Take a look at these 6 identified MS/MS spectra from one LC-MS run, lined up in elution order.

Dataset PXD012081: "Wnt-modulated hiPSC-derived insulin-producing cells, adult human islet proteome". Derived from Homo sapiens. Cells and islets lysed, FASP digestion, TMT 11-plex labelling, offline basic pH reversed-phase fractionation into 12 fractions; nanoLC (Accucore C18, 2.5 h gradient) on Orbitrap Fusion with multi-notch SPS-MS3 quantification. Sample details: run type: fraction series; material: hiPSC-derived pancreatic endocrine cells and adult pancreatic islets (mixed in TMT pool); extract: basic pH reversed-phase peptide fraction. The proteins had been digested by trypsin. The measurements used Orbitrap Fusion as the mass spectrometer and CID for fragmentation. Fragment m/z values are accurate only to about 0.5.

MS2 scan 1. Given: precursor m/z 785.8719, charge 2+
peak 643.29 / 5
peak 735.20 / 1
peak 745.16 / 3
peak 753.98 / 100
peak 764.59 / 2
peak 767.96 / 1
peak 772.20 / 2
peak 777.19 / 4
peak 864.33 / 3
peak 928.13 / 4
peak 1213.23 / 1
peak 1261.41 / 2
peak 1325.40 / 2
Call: [TMT6plex]-QGLDEM[Oxidation]YNEAR
Probability: 0.90
Species: Homo sapiens
Peak identities: b4 (643.29); b5-H2O (753.98); b5 (772.20); y7 (928.13); b9 (1325.40)

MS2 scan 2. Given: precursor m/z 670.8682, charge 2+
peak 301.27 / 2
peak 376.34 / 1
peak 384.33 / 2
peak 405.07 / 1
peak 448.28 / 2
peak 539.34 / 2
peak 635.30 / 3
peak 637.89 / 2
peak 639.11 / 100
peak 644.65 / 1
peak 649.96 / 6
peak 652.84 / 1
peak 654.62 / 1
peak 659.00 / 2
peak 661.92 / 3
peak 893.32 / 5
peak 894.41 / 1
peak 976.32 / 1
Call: [TMT6plex]-AM[Oxidation]PGAEYK[TMT6plex]
Probability: 0.90
Species: Homo sapiens
Peak identities: b1 (301.27); y1 (376.34); b2 (448.28); y2 (539.34); prec-H2O 2+ (661.92)

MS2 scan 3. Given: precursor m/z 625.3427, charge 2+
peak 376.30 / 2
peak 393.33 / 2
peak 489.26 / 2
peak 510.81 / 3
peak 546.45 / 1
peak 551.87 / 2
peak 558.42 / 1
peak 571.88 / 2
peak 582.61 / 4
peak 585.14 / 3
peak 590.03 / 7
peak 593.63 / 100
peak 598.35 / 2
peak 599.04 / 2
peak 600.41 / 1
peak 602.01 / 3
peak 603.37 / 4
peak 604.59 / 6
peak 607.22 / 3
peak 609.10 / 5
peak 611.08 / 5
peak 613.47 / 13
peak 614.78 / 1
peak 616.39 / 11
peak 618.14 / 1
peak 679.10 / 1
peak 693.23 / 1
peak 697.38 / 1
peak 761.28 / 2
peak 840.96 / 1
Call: [TMT6plex]-M[Oxidation]LAAESINR
Probability: 0.90
Species: Homo sapiens
Peak identities: y4 (489.26); prec-H2O 2+ (616.39)

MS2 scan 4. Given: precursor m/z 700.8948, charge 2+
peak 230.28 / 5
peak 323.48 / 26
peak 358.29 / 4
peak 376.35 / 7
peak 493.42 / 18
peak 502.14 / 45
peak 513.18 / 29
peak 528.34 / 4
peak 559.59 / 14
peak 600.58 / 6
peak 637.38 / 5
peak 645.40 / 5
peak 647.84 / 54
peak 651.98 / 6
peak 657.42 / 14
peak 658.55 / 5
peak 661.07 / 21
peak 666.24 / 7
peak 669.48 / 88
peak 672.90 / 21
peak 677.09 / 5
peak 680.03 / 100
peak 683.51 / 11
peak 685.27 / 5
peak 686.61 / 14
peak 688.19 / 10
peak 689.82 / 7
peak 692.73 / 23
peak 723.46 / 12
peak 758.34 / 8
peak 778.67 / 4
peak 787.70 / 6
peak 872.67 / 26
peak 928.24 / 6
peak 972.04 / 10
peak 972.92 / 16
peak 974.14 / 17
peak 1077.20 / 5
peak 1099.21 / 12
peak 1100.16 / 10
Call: [TMT6plex]-ARAEEAAGQLR
Probability: 0.90
Species: Homo sapiens
Peak identities: b8 2+ (493.42); b3 (528.34); b4 (657.42); b4 13C (658.55); prec-NH3 2+ (692.73); a5 (758.34)

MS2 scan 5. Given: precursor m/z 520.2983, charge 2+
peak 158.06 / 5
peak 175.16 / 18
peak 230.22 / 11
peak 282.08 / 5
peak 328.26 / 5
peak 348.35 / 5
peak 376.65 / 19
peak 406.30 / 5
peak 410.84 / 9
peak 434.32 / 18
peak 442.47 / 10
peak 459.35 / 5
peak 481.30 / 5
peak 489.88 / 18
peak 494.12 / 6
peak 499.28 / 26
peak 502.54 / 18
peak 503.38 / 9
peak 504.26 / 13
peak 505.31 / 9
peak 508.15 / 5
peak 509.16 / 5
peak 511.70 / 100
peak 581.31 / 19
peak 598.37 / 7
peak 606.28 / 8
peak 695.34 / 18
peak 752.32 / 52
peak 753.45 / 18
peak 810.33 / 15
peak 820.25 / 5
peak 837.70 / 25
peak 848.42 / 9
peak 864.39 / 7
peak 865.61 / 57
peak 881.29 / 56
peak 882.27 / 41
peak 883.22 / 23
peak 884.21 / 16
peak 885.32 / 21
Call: [TMT6plex]-GFFNGLR
Probability: 0.99
Species: Homo sapiens
Peak identities: y1-NH3 (158.06); y1 (175.16); y4 2+ (230.22); y3-NH3 (328.26); a2 (406.30); b2 (434.32); y4 (459.35); prec-H2O 2+ (511.70); b3 (581.31); y5 (606.28); b4 (695.34); b5 (752.32); y6 (753.45); b6-NH3 (848.42); b6 (865.61)

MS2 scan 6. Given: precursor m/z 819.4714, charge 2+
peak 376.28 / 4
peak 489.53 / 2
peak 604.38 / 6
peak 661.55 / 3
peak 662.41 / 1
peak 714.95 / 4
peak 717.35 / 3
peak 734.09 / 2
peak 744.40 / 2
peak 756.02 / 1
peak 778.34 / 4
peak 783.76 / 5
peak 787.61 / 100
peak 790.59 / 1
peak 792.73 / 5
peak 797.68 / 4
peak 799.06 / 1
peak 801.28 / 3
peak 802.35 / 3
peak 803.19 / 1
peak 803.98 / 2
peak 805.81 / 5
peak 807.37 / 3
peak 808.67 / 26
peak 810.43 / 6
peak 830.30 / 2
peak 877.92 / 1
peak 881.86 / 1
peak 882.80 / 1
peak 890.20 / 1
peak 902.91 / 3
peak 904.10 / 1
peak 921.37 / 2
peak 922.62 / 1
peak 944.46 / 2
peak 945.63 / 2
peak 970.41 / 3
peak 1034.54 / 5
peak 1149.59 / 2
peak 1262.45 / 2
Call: [TMT6plex]-VC[Carbamidomethyl]DLIM[Oxidation]TAIK[TMT6plex]
Probability: 0.99
Species: Homo sapiens
Peak identities: y1 (376.28); b3 (604.38); y4 (661.55); y4 13C (662.41); b4 (717.35); y5 (808.67); prec-H2O 2+ (810.43); y7 (1034.54)